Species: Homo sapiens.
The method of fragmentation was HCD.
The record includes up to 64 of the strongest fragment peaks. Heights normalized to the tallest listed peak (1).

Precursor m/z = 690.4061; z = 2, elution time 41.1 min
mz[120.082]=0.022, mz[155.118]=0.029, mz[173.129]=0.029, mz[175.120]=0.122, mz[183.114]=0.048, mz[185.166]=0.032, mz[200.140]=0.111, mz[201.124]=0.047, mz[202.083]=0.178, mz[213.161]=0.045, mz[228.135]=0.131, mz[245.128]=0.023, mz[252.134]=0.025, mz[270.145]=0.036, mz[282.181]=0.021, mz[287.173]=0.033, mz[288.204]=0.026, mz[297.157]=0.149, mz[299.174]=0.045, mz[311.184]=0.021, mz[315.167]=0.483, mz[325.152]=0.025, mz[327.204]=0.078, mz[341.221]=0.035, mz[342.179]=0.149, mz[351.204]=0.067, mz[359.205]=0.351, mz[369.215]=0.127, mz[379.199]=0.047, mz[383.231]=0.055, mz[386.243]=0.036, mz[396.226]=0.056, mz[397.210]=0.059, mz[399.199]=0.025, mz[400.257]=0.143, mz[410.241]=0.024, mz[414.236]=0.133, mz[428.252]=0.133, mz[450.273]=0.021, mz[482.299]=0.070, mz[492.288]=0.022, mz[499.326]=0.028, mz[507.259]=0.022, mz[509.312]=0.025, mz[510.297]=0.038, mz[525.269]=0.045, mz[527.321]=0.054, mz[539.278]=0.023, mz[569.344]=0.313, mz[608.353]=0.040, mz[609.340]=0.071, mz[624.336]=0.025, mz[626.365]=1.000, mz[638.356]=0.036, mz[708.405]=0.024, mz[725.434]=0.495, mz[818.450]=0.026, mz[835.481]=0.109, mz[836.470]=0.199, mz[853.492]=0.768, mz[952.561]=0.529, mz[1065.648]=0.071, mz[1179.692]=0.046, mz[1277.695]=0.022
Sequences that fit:
- ISNLVQVGPLPSR 0.99
Chemical formula: C61H106N18O18
Theoretical neutral mass: 1378.7932 Da
Error: +3.2 ppm
Explained intensity: 86%
Protein match: Beta-glucuronidase (GUSB, P08236)
Protein positions: 153-165
Taxon: Homo sapiens
Measured neutral mass: 1378.798 Da
Peak labels:
mz[120.082]=0.022 unknown, mz[155.118]=0.029 unknown, mz[173.129]=0.029 a2, mz[175.120]=0.122 y1, mz[183.114]=0.048 b2-H2O, mz[185.166]=0.032 int LV-CO, mz[200.140]=0.111 int NL-CO, mz[201.124]=0.047 b2, mz[202.083]=0.178 int SN, mz[213.161]=0.045 int LV, mz[228.135]=0.131 int NL, mz[245.128]=0.023 y2-NH3, mz[252.134]=0.025 unknown, mz[270.145]=0.036 unknown, mz[282.181]=0.021 unknown, mz[287.173]=0.033 a3, mz[288.204]=0.026 unknown, mz[297.157]=0.149 b3-H2O, mz[299.174]=0.045 unknown, mz[311.184]=0.021 unknown, mz[315.167]=0.483 b3, mz[325.152]=0.025 unknown, mz[327.204]=0.078 int NLV, mz[341.221]=0.035 int LVQ, mz[342.179]=0.149 y3-NH3, mz[351.204]=0.067 unknown, mz[359.205]=0.351 y3, mz[369.215]=0.127 unknown, mz[379.199]=0.047 unknown, mz[383.231]=0.055 unknown, mz[386.243]=0.036 unknown, mz[396.226]=0.056 unknown, mz[397.210]=0.059 unknown, mz[399.199]=0.025 unknown, mz[400.257]=0.143 a4, mz[410.241]=0.024 b4-H2O, mz[414.236]=0.133 int SNLV, mz[428.252]=0.133 b4, mz[450.273]=0.021 unknown, mz[482.299]=0.070 unknown, mz[492.288]=0.022 unknown, mz[499.326]=0.028 a5, mz[507.259]=0.022 unknown, mz[509.312]=0.025 b5-H2O, mz[510.297]=0.038 b5-NH3, mz[525.269]=0.045 unknown, mz[527.321]=0.054 b5, mz[539.278]=0.023 unknown, mz[569.344]=0.313 y5, mz[608.353]=0.040 y6-H2O, mz[609.340]=0.071 y6-NH3, mz[624.336]=0.025 unknown, mz[626.365]=1.000 y6, mz[638.356]=0.036 b6-NH3, mz[708.405]=0.024 y7-NH3, mz[725.434]=0.495 y7, mz[818.450]=0.026 unknown, mz[835.481]=0.109 y8-H2O, mz[836.470]=0.199 y8-NH3, mz[853.492]=0.768 y8, mz[952.561]=0.529 y9, mz[1065.648]=0.071 y10, mz[1179.692]=0.046 y11, mz[1277.695]=0.022 unknown